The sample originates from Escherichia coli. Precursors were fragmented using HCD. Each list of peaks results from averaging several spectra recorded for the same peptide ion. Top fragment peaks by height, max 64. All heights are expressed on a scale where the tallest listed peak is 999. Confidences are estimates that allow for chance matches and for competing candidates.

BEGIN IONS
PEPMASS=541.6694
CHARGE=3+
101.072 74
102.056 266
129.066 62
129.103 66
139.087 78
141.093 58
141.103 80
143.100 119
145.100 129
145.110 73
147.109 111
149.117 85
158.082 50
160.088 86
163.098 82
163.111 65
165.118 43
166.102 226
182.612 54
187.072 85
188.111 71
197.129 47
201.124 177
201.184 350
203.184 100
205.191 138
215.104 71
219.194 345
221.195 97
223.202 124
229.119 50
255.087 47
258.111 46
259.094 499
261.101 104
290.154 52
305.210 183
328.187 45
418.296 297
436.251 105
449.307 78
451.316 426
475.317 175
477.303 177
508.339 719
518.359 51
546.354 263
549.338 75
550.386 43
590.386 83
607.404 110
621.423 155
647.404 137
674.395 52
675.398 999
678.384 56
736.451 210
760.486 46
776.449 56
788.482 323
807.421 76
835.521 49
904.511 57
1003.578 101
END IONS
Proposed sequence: (+304.21)-LGAEIVDLGK(+304.21) (prob. 0.99)
Calculated monoisotopic mass: 1621.9864 Da
Intensity explained: 47%
Bonds covered: 9 of 9
Protein's organism: Escherichia coli
Order taken from the database: none
Annotation: Imm-E (102.056), GAE internal (258.111), whole tag (305.210), IVD internal (328.187), b1 (418.296), y1 (451.316), b2 (475.317), y2 (508.339), a3 (518.359), b3 (546.354), y3 (621.423), a4 (647.404), b4 (675.398), y4 (736.451), a5 (760.486), b5 (788.482), y5 (835.521)